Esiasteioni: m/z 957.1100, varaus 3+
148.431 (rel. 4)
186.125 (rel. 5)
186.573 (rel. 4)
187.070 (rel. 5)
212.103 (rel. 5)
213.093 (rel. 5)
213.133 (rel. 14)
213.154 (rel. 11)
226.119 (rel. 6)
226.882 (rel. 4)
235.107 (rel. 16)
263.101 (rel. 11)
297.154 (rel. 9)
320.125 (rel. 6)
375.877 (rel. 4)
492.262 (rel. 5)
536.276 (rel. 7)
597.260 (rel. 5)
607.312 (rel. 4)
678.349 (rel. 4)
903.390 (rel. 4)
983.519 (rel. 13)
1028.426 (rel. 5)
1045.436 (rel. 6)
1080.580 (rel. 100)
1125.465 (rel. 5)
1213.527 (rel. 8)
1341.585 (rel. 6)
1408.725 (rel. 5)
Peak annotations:
* 983.519 = y10
* 492.262 = y10(2+)
* 1080.580 = y11
* 263.101 = b2
* 320.125 = b3
* 1045.436 = b11
* 235.107 = a2
* 187.070 = internal GE
* 212.103 = internal GGP
* 226.119 = internal QP
* 297.154 = internal PAQ
Top hit: DFGEPGPSSGNGGGYGGPAQPPAAAQAAQQK, low

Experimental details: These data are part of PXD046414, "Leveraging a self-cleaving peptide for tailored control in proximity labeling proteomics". Taxonomy: Homo sapiens. TurboID proximity labeling with a T2A self-cleaving peptide (split) versus a non-cleaving mutant (link) design, so that the protein of interest is present in both the experimental and control setups at matched expression levels. It was applied to the glucocorticoid receptor and the SARS-CoV-2 nucleocapsid and NSP7 proteins in doxycycline-inducible human cells. Biotinylated proteins were enriched on streptavidin and identified by LC-MS/MS. Enzyme: trypsin. Acquired on Q Exactive HF. Charge deconvolution was applied to those fragments whose charge was readable.